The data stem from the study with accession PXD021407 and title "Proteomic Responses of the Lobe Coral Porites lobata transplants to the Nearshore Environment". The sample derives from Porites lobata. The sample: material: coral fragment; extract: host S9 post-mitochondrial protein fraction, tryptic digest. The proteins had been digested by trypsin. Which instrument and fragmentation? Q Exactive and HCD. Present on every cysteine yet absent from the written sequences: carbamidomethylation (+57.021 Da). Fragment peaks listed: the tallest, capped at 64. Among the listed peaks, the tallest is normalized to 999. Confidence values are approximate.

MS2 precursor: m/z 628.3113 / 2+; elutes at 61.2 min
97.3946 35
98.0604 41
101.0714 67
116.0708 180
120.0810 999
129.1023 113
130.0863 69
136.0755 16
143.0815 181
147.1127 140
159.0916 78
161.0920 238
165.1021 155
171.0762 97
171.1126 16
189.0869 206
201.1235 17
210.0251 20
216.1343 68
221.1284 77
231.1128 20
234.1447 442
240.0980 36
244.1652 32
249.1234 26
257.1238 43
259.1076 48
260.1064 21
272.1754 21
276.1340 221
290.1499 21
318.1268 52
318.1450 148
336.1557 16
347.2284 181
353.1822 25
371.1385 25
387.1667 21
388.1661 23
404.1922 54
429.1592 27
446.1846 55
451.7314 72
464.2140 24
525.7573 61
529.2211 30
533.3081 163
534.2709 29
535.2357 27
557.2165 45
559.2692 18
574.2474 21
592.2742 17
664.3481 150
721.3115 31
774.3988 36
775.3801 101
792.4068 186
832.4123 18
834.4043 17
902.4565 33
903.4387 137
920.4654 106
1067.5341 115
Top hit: STFQQMWISK (confidence 0.99)
Chemical formula: C57H86N14O16S
Precursor error: +1.1 ppm
Intensity explained: 82%
Backbone bonds with an ion: 8 of 9
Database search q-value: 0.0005
Observed mass: 1254.608 Da
Cleavage: one end was not made by the enzyme
Assigned peaks: imm. Q 101.0714, imm. F 120.0810, y1-H2O 129.1023, y1-NH3 130.0863, y1 147.1127, imm. W 159.0916, a2 161.0920, b2-H2O 171.0762, b2 189.0869, int. IS 201.1235, y2-H2O 216.1343, int. TF-CO 221.1284, int. TF-H2O 231.1128, y2 234.1447, int. TF 249.1234, int. QQ 257.1238, int. QM 260.1064, int. FQ 276.1340, int. MW 318.1268, b3-H2O 318.1450, b3 336.1557, y3 347.2284, int. QQM 388.1661, int. FQQ 404.1922, int. QMW 446.1846, y7-H2O^2 451.7314, b4 464.2140, y8-NH3^2 525.7573, y4 533.3081, y8^2 534.2709, int. FQQM 535.2357, int. QMWI 559.2692, int. QQMW 574.2474, b5 592.2742, y5 664.3481, y6-H2O 774.3988, y6-NH3 775.3801, y6 792.4068, y7-H2O 902.4565, y7-NH3 903.4387, y7 920.4654, y8 1067.5341